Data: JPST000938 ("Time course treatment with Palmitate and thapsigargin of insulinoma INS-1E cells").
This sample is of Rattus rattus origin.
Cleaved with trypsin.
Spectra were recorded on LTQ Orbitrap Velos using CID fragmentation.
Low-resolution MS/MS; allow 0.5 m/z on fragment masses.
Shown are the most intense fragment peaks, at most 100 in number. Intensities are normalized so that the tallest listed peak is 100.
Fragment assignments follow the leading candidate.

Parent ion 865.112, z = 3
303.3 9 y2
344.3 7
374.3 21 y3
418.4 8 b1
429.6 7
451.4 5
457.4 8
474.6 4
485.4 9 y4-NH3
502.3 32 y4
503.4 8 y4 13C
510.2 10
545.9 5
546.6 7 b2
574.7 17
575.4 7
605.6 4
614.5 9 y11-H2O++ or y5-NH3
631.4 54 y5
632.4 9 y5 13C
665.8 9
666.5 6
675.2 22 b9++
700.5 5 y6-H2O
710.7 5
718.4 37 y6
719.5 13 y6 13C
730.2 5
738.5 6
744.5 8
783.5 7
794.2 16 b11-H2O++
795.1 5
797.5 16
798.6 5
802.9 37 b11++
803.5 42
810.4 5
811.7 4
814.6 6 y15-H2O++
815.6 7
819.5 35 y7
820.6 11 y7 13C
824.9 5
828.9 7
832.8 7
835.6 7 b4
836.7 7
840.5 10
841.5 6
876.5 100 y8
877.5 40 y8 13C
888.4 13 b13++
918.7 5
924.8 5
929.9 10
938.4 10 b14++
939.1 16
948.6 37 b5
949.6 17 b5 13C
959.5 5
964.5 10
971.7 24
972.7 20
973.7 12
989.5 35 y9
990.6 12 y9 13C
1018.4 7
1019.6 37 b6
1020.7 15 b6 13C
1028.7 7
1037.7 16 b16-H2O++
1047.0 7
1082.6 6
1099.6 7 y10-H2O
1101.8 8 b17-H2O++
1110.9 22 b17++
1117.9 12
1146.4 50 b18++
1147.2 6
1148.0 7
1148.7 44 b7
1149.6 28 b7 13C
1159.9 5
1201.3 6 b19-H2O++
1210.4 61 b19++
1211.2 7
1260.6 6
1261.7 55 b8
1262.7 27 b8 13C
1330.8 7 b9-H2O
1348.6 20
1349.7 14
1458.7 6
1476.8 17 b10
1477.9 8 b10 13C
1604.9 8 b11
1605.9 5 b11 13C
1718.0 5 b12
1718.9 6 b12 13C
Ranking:
  (+304.21)-LQEC(+57.02)IAELSQQLGTSEQAQR	99%
Explained intensity: 69%
Bond coverage: 18 of 19
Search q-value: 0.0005
Source protein: Myosin phosphatase Rho interacting protein (Mprip, A0A0G2JUR5)
Residues: 997-1016
Precursor neutral mass: 2592.314 Da
Residues the ladder does not order: E3-C4